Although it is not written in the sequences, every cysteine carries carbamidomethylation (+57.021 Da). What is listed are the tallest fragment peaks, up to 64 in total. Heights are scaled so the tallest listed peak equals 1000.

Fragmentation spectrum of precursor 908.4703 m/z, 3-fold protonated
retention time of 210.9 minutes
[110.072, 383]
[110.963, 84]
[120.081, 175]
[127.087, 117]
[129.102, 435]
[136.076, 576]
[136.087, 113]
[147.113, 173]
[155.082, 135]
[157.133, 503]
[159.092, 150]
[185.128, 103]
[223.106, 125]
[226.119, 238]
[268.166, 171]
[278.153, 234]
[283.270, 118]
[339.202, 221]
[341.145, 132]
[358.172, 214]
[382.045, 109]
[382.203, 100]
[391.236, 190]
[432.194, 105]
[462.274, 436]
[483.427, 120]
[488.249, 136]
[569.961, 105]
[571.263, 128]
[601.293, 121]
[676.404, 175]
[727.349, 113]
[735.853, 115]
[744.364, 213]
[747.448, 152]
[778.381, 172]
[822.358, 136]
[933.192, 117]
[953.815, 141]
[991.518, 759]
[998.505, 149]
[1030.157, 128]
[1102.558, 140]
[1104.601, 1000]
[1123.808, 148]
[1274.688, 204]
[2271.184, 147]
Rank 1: AITAMQQFGGLETTGILDEATLALMK
Confidence in the match: good
Mods: none | Chemical formula: C119H199N29O39S2 | Monoisotopic mass: 2722.3921 Da | Error: -1.1 ppm | Explained intensity: 54% | Bond coverage: 12 of 25 | Neutral mass: 2722.389 Da | Residues the ladder does not order: A1-I2, T3-M5, F8-T14, G15-I16, D18-E19, T21-L22
Ion assignments: 120.081 (F immonium) | 129.102 (y1-H2O) | 147.113 (y1) | 157.133 (a2) | 185.128 (b2) | 268.166 (b3-H2O) | 278.153 (y2) | 339.202 (b4-H2O) | 391.236 (y3) | 462.274 (y4) | 488.249 (b5) | 676.404 (y6) | 727.349 (b7-NH3) | 744.364 (b7) | 747.448 (y7) | 991.518 (y9) | 1104.601 (y10) | 1274.688 (y12)

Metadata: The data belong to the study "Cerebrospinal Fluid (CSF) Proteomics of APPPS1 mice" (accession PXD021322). Organism: Mus musculus. Sample conditions: material: cerebrospinal fluid; time: adult. Cleavage enzyme: trypsin. Fragment spectra were generated by HCD and measured on Q Exactive.